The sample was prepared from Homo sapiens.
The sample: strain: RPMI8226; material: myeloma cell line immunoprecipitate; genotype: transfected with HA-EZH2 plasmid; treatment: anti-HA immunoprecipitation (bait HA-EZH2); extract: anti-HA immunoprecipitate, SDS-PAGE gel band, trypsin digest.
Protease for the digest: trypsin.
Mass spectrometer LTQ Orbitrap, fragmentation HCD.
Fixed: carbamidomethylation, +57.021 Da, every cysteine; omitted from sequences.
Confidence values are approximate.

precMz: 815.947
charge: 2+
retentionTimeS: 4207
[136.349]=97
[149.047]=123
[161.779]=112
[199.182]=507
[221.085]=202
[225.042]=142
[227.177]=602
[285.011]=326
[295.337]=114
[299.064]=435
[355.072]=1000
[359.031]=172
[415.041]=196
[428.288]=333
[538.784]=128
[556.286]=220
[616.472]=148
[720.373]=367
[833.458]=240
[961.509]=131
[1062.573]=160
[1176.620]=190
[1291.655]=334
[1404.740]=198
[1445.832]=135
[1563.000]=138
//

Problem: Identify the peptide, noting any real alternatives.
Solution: LLLDNTQIM(+15.99)NALQK
Est. probability: 0.99

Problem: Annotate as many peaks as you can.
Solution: 720.373 [y6+] | 833.458 [y7+] | 961.509 [y8+] | 1062.573 [y9+] | 1176.620 [y10+] | 1291.655 [y11+] | 1404.740 [y12+] | 227.177 [b2+] | 199.182 [a2+]